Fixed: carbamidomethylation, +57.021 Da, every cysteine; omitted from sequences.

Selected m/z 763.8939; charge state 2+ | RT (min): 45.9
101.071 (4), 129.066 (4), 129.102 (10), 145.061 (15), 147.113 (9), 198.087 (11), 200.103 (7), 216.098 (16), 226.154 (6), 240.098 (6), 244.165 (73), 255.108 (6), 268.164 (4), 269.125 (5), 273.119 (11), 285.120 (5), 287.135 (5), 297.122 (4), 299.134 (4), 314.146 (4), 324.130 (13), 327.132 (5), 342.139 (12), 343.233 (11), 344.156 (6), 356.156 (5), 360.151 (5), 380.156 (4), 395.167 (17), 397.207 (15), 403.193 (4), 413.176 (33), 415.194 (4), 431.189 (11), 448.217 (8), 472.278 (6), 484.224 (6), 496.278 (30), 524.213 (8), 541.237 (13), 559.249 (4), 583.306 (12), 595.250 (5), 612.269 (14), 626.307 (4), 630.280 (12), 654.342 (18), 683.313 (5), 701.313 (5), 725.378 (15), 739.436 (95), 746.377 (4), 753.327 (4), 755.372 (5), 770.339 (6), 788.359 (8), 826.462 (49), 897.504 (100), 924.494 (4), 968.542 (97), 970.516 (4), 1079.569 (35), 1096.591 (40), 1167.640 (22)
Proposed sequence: SGAGSAQAASPGLEVPK (0.99)
Chemical formula: C64H107N19O24 | Calculated mass: 1525.7736 Da | Explained intensity: 84% | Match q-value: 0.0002 | Precursor neutral mass: 1525.773 Da | Order not fixed by the main ion series: S1-G2, P11-L13
What each peak is:
101.071,imm. Q
129.066,int. GA
129.102,y1-H2O+
145.061,b2+
147.113,y1+
198.087,b3-H2O+
200.103,int. AQ
216.098,b3+
226.154,y2-H2O+
244.165,y2+
255.108,b4-H2O+
268.164,int. PGL
269.125,int. SAQ-H2O
273.119,b4+
287.135,int. SAQ
342.139,b5-H2O+
343.233,y3+
344.156,int. GSAQ
360.151,b5+
397.207,int. PGLE
403.193,a6+
413.176,b6-H2O+
431.189,b6+
472.278,y4+
496.278,int. PGLEV
541.237,b7-H2O+
559.249,b7+
612.269,b8-H2O+
630.280,b8+
683.313,b9-H2O+
701.313,b9+
739.436,y7+
755.372,precursor-NH3++
770.339,b10-H2O+
788.359,b10+
826.462,y8+
897.504,y9+
968.542,y10+
1079.569,y11-NH3+
1096.591,y11+
1167.640,y12+

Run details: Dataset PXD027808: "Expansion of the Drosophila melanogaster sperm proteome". The sample was sourced from Drosophila melanogaster. The protein sample was treated with trypsin for digestion. The measurements were made on Q Exactive.